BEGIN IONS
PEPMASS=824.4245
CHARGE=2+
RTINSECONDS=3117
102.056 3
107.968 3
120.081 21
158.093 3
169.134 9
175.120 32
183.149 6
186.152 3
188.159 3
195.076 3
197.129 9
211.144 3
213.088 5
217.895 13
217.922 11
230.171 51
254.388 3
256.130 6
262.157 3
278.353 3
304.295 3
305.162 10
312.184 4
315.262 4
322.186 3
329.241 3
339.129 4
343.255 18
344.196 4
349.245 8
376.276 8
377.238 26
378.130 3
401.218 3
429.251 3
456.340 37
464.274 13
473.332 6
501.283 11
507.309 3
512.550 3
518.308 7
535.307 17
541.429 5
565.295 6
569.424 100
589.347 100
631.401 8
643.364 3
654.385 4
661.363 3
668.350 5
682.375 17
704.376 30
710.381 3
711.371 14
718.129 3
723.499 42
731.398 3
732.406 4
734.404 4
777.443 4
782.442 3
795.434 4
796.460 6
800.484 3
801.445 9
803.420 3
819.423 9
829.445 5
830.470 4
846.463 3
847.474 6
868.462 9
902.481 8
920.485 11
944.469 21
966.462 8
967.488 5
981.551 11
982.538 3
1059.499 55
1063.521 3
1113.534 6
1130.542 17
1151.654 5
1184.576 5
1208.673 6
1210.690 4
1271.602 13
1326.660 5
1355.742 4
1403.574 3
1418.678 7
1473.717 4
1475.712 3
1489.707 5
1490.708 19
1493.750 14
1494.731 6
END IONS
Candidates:
1. [TMT6plex]-FSAFFDDAPVFR 99%
Chemical formula: C77[13C]4H111N16[15N]O20
Matched intensity: 50%
Bond coverage: 10 of 11
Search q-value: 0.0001
Taxon: Rattus norvegicus
Residues whose order the peaks leave open: P9-V10
Annotation: 175.12 [y1] | 322.19 [y2] | 518.31 [y4] | 589.35 [y5] | 704.38 [y6] | 966.46 [y8] | 1113.53 [y9] | 1184.58 [y10] | 1271.60 [y11] | 377.24 [b1] | 464.27 [b2] | 535.31 [b3] | 682.38 [b4] | 829.45 [b5] | 944.47 [b6] | 1059.50 [b7] | 1130.54 [b8] | 1326.66 [b10] | 1473.72 [b11] | 158.09 [y1-NH3] | 305.16 [y2-NH3] | 501.28 [y4-NH3] | 349.25 [a1] | 507.31 [a3] | 654.39 [a4] | 801.45 [a5] | 169.13 [int. PV-CO] | 197.13 [int. PV] | 344.20 [int. PVF] | 378.13 [int. FDD] | 120.08 [F immonium] | 230.17 [tag ion]

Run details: Sample species: Rattus norvegicus. Sample details: material: adenohypophysis; multiplexed conditions: negative control and GnRH (gonadorelin) treated. Protein digestion was performed with trypsin. Instrument: Q Exactive HF; fragmentation: HCD.